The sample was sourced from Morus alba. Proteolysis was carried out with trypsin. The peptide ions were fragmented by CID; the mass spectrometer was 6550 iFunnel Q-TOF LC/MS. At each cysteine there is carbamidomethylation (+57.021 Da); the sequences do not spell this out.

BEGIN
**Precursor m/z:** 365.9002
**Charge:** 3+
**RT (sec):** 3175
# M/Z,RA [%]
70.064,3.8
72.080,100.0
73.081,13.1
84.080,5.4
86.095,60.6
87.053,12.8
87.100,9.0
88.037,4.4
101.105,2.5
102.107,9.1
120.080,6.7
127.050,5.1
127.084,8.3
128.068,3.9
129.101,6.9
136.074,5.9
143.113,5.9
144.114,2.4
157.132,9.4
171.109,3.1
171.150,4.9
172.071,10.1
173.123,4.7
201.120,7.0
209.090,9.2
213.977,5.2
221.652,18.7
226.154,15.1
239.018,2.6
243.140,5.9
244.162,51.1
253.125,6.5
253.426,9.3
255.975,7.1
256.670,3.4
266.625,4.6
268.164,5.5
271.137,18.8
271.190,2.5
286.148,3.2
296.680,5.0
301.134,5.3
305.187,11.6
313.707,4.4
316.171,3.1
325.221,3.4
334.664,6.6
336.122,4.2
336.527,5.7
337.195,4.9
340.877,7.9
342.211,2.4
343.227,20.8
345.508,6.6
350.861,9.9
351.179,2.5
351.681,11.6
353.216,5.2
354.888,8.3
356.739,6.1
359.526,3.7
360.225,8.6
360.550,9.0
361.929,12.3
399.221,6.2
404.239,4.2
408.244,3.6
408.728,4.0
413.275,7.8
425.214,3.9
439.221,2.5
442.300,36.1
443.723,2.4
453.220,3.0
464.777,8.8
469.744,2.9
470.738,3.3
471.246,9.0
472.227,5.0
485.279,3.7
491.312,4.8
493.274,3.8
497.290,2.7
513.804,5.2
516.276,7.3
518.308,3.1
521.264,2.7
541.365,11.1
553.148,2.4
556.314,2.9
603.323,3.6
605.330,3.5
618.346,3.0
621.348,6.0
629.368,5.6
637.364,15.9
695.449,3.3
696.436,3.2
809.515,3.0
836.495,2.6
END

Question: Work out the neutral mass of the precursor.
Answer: The expression (m/z − 1.00728) × 3 evaluates to 1094.679 Da.

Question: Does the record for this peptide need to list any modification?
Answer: Yes, the following: carbamylation on K5.

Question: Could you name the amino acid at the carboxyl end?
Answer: K (lysine).

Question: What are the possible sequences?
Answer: NGVLK(+43.01)VVVPK, very likely

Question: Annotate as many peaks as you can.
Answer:
immonium V: 72.08
immonium L/I: 86.10
y2: 244.16
y4: 442.30
y3: 343.23
b3: 271.14
y4++: 221.65
b6-NH3: 637.36
y2-H2O: 226.15
a1: 87.05
y5: 541.37
b2: 172.07
immonium L/I iso1: 87.10
parent-NH3+++: 360.23
y7++: 413.28
y1-H2O: 129.10
b3-H2O: 253.13
y6++: 356.74
a3: 243.14
immonium K-NH3: 84.08
y9++: 491.31
immonium P: 70.06
y3-H2O: 325.22
y6-NH3: 695.45
immonium K: 101.11
y5++: 271.19

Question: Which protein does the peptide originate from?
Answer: SHSP domain-containing protein (L484_001270, W9T1J8, Morus notabilis), residues 193 to 202.